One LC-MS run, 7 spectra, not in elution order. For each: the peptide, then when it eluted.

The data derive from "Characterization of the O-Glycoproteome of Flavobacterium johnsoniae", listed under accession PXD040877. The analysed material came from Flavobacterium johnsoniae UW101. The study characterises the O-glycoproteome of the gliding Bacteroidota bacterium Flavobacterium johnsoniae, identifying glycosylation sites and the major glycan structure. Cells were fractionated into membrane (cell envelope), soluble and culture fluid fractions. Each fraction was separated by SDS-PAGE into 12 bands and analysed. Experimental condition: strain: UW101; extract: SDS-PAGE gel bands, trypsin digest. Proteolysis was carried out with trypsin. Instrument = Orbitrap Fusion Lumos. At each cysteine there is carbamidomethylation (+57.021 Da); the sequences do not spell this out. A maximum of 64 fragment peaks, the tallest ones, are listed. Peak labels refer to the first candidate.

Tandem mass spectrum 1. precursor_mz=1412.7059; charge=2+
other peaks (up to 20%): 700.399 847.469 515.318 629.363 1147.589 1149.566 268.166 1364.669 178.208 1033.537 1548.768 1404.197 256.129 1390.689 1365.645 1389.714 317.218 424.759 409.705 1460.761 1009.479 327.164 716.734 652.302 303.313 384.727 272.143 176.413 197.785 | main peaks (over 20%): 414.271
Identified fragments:
* 317.218 = y3
* 414.271 = y4
* 515.318 = y5
* 629.363 = y6
* 700.399 = y7
* 847.469 = y8
* 1033.537 = y9
* 1147.589 = y10
* 1389.714 = y12
* 1460.761 = y13
* 256.129 = b3
* 327.164 = b4
* 1149.566 = b13
* 1364.669 = b15
* 1548.768 = b17
* 652.302 = b8-H2O
* 1404.197 = parent-NH3^2
* 268.166 = int. PGL
Top candidate: GPTASAGQLGATHSQALENWFANTPGLK
Estimated confidence: 0.99
Retention time: 39.1 min

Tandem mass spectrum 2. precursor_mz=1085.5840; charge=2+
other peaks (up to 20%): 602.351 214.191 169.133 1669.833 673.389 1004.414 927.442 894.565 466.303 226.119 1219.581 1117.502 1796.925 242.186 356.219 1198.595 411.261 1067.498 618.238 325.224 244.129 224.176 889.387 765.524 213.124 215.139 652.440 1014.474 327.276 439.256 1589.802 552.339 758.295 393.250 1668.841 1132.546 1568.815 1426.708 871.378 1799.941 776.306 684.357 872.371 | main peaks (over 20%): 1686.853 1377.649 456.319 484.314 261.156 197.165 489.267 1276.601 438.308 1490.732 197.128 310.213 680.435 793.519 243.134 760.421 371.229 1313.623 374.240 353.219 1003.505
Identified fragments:
* 261.156 = y2
* 374.240 = y3
* 489.267 = y4
* 602.351 = y5
* 673.389 = y6
* 760.421 = y7
* 1003.505 = y9
* 1132.546 = y10
* 1219.581 = y11
* 1276.601 = y12
* 1377.649 = y13
* 1490.732 = y14
* 1589.802 = y15
* 1686.853 = y16
* 1799.941 = y17
* 242.186 = b2
* 371.229 = b3
* 484.314 = b4
* 680.435 = b6
* 793.519 = b7
* 894.565 = b8
* 1568.815 = b15
* 1796.925 = b17
* 244.129 = y2-NH3
* 1668.841 = y16-H2O
* 1669.833 = y16-NH3
* 224.176 = b2-H2O
* 353.219 = b3-H2O
* 466.303 = b4-H2O
* 214.191 = a2
* 456.319 = a4
* 652.440 = a6
* 765.524 = a7
* 169.133 = int. PV-CO
* 197.128 = int. PV
* 215.139 = int. IT
* 243.134 = int. IE
* 310.213 = int. LPV
* 356.219 = int. IEL
* 411.261 = int. PVIT
* 439.256 = int. ELPV
Top candidate: KIELPVITGSENESAIDINK
Estimated confidence: 0.99
Retention time: 36.9 min

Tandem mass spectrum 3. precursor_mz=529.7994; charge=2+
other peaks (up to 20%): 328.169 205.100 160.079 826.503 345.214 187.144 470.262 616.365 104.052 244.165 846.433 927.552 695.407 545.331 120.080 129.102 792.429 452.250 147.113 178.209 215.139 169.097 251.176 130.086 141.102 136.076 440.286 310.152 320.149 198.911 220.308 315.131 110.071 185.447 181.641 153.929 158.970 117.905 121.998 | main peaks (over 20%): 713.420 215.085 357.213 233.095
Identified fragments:
* 147.113 = y1
* 244.165 = y2
* 345.214 = y3
* 545.331 = y5
* 616.365 = y6
* 713.420 = y7
* 357.213 = y7^2
* 826.503 = y8
* 927.552 = y9
* 233.095 = b2
* 129.102 = y1-H2O
* 130.086 = y1-NH3
* 440.286 = y4-H2O
* 695.407 = y7-H2O
* 215.085 = b2-H2O
* 328.169 = b3-H2O
* 205.100 = a2
* 141.102 = int. PA-CO
* 169.097 = int. PA
* 187.144 = int. TL-CO
* 215.139 = int. TL
* 470.262 = int. PASIT
* 104.052 = Imm-M
Top candidate: MTLPASITPK
Estimated confidence: 0.99
Retention time: 31.8 min

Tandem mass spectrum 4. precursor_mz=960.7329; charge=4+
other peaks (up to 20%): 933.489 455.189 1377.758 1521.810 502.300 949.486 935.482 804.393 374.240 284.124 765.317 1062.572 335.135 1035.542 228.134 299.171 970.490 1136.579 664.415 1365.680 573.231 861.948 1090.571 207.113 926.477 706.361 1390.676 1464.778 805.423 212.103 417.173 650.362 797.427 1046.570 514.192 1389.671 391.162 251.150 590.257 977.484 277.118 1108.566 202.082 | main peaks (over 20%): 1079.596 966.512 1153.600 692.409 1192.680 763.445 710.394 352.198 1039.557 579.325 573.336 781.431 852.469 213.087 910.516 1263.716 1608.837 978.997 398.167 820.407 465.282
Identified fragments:
* 374.240 = y3
* 502.300 = y4
* 573.336 = y5
* 710.394 = y6
* 781.431 = y7
* 852.469 = y8
* 966.512 = y9
* 1079.596 = y10
* 1192.680 = y11
* 1263.716 = y12
* 1377.758 = y13
* 1521.810 = y15
* 1608.837 = y16
* 861.948 = y17^2
* 935.482 = y18^2
* 978.997 = y19^2
* 1035.542 = y20^2
* 352.198 = b3
* 465.282 = b4
* 579.325 = b5
* 692.409 = b6
* 763.445 = b7
* 910.516 = b8
* 1039.557 = b9
* 1153.600 = b10
* 1365.680 = b12
* 804.393 = b15^2
* 949.486 = y9-NH3
* 1062.572 = y10-NH3
* 926.477 = y18-H2O^2
* 970.490 = y19-NH3^2
* 1108.566 = y21-NH3^2
* 1136.579 = b10-NH3
* 664.415 = a6
* 202.082 = int. NS
* 212.103 = int. NP
* 213.087 = int. PD
* 228.134 = int. IN
* 251.150 = int. HI
* 277.118 = int. FE
* 284.124 = int. PDA
* 299.171 = int. NIA
* 335.135 = int. NGY
* 391.162 = int. FEN
* 398.167 = int. NPDA
* 455.189 = int. PDANG
Top candidate: LTHINIAFENPDANGYLSFNSGSNAIINAAHAQNIK
Estimated confidence: 0.99
Retention time: 40.4 min

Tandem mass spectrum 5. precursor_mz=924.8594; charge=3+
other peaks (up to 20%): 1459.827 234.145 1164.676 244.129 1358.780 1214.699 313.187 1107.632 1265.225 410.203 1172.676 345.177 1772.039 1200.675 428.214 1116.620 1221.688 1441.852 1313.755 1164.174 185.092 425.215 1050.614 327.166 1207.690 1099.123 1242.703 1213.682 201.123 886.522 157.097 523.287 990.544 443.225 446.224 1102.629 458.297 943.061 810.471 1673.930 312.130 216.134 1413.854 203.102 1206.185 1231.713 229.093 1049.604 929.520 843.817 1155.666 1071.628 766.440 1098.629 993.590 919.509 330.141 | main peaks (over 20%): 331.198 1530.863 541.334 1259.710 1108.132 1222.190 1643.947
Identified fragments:
* 234.145 = y2
* 331.198 = y3
* 541.334 = y5
* 1071.628 = y9
* 1172.676 = y10
* 1259.710 = y11
* 1358.780 = y12
* 1459.827 = y13
* 1530.863 = y14
* 1643.947 = y15
* 1772.039 = y16
* 886.522 = y16^2
* 943.061 = y17^2
* 993.590 = y18^2
* 1050.614 = y19^2
* 1107.632 = y20^2
* 1164.174 = y21^2
* 1214.699 = y22^2
* 1265.225 = y23^2
* 843.817 = y23^3
* 244.129 = b3
* 345.177 = b4
* 446.224 = b5
* 1242.703 = b12
* 1116.620 = b21^2
* 1221.688 = b23^2
* 313.187 = y3-H2O
* 157.097 = y3-H2O^2
* 1098.629 = y20-H2O^2
* 1099.123 = y20-NH3^2
* 1206.185 = y22-NH3^2
* 327.166 = b4-H2O
* 428.214 = b5-H2O
* 216.134 = a3
* 185.092 = int. PS
* 201.123 = int. VT
* 203.102 = int. TT
* 229.093 = int. NN
* 312.130 = int. NNT-H2O
* 330.141 = int. NNT
* 443.225 = int. TLNN
* 1108.132 = y20^2 13C
* 1164.676 = y21^2 13C
* 1222.190 = b23^2 13C
Top candidate: SGVTTLNNTIKIATVSTNRFIPLPSK
Estimated confidence: 0.99
Retention time: 39.2 min

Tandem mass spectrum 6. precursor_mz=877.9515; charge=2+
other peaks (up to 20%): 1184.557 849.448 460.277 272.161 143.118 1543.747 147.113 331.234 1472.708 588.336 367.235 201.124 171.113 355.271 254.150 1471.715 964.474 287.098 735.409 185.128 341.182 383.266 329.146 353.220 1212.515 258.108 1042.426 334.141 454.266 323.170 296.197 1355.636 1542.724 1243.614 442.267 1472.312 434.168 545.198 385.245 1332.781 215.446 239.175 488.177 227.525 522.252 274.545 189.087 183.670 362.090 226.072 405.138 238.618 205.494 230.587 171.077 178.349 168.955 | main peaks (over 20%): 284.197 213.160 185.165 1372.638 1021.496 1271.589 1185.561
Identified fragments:
* 147.113 = y1
* 331.234 = y3
* 460.277 = y4
* 588.336 = y5
* 735.409 = y6
* 849.448 = y7
* 964.474 = y8
* 1021.496 = y9
* 1184.557 = y10
* 1271.589 = y11
* 1372.638 = y12
* 1471.715 = y13
* 213.160 = b2
* 284.197 = b3
* 383.266 = b4
* 442.267 = y4-H2O
* 185.165 = a2
* 355.271 = a4
* 143.118 = int. AV-CO
* 171.077 = int. TS-H2O
* 171.113 = int. AV
* 185.128 = int. IA
* 189.087 = int. TS
* 201.124 = int. VT
* 254.150 = int. AVT-H2O
* 258.108 = int. QE
* 272.161 = int. AVT
* 287.098 = int. GDN
* 329.146 = int. QEA
* 385.245 = int. IAVT
* 434.168 = int. GDNF
* 1185.561 = y10 13C
* 1472.708 = y13 13C
Top candidate: VIAVTSYGDNFQEAIK
Estimated confidence: 0.99
Retention time: 36.6 min

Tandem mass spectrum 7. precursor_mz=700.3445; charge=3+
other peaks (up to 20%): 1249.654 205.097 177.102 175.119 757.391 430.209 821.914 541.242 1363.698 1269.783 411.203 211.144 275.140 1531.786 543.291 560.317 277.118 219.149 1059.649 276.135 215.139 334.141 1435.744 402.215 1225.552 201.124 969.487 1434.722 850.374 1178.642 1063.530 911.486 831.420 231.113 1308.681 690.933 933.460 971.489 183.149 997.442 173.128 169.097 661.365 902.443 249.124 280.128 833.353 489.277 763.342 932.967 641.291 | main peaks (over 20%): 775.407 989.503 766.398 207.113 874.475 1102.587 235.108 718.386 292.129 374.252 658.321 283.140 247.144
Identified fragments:
* 175.119 = y1
* 374.252 = y3
* 489.277 = y4
* 560.317 = y5
* 661.365 = y6
* 718.386 = y7
* 775.407 = y8
* 874.475 = y9
* 989.503 = y10
* 1102.587 = y11
* 1249.654 = y12
* 1363.698 = y13
* 1531.786 = y15
* 766.398 = y15^2
* 932.967 = y18^2
* 235.108 = b2
* 292.129 = b3
* 850.374 = b8
* 997.442 = b9
* 1225.552 = b11
* 543.291 = y5-NH3
* 757.391 = y8-H2O
* 971.489 = y10-H2O
* 821.914 = y16-H2O^2
* 833.353 = b8-NH3
* 207.113 = a2
* 169.097 = int. PA
* 177.102 = int. GF-CO
* 205.097 = int. GF
* 249.124 = int. FE-CO
* 276.135 = int. AGF
* 277.118 = int. FE
* 283.140 = int. PAN
* 334.141 = int. GFE
* 430.209 = int. PANF
* 658.321 = int. PANFLD
Top candidate: YAGFEPANFLDVGGTADAKR
Estimated confidence: 0.99
Retention time: 38.5 min